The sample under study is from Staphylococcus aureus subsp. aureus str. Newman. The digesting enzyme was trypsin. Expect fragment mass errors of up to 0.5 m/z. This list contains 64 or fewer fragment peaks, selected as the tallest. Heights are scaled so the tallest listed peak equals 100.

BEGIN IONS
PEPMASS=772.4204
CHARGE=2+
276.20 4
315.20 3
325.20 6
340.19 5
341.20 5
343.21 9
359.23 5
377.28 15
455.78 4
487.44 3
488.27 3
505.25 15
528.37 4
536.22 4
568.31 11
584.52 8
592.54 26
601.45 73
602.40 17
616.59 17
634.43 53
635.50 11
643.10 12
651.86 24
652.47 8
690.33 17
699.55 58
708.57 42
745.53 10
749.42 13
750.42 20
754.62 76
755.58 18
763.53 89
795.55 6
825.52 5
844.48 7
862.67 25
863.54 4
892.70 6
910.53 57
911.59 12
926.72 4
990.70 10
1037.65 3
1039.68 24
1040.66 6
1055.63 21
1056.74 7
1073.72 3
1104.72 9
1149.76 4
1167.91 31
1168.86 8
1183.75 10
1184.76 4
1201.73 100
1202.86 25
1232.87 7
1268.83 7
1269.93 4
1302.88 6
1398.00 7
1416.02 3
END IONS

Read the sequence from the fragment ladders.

Since the precursor at m/z 772.4204 has charge 2+, its neutral mass is 1542.826 Da.

y series, reading in from the C-terminus, initial value water plus a proton (19.018):
y2 276.20: +257.18 = perhaps A + W, or C(+57.02) + P, or E + K/Q, or R + T (order unknown)
y3 377.28: +101.08 = T
y4 505.25: +127.97 = K/Q
y5 634.43: +129.18 = E
y6 749.42: +114.99 = D
y7 862.67: +113.25 = L/I
y8 990.70: +128.03 = K/Q
y9 1104.72: +114.02 = N
y10 1201.73: +97.01 = P
y11 1302.88: +101.15 = T
y12 1416.02: +113.14 = L/I
Between the last y ion and the whole peptide (MH+): 127.81 = perhaps K/Q, or A + G (order unknown)

For the b series, read from the N-terminus and start from a proton (1.007):
b ion 343.21: +342.20 = perhaps R + W (order unknown)
b ion 795.55: +452.34 = an unassigned stretch
b ion 910.53: +114.98 = D
b ion 1039.68: +129.15 = E
b ion 1167.91: +128.23 = K/Q
b ion 1268.83: +100.92 = T
Step from the final b ion to the whole peptide (MH+ - H2O): 256.99 = perhaps A + W, or C(+57.02) + P, or E + K/Q, or R + T (order unknown)

So far the sequence reads <127.81>LTPN(K/Q)LDE(K/Q)T<257.18>, with masses in place of the unread parts. L is written for L/I.

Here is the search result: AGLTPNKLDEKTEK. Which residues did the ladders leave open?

The gap of 127.81 is AG, calculated 128.059.
The gap of 257.18 is EK, calculated 257.138.
Its calculated mass is 1542.825 Da, and the precursor gives 1542.826.

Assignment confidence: 0.99
Fragment assignments:
* 276.20 = y_2
* 315.20 = a_4
* 325.20 = b_4-18
* 343.21 = b_4
* 359.23 = y_3-18
* 377.28 = y_3
* 488.27 = y_4-17
* 505.25 = y_4
* 536.22 = b_6-18
* 584.52 = b_11^2
* 592.54 = y_10-18^2
* 601.45 = y_10^2
* 634.43 = y_5
* 635.50 = y_5 isotope
* 643.10 = y_11-18^2
* 651.86 = y_11^2
* 699.55 = b_13^2 or y_12-18^2
* 708.57 = y_12^2
* 749.42 = y_6
* 763.53 = parent-18^2
* 795.55 = b_8
* 844.48 = y_7-18
* 862.67 = y_7
* 863.54 = y_7 isotope
* 892.70 = b_9-18
* 910.53 = b_9
* 911.59 = b_9 isotope
* 990.70 = y_8
* 1039.68 = b_10
* 1040.66 = b_10 isotope
* 1104.72 = y_9
* 1149.76 = b_11-18
* 1167.91 = b_11
* 1168.86 = b_11 isotope
* 1183.75 = y_10-18
* 1201.73 = y_10
* 1202.86 = y_10 isotope
* 1268.83 = b_12
* 1269.93 = b_12 isotope
* 1302.88 = y_11
* 1416.02 = y_12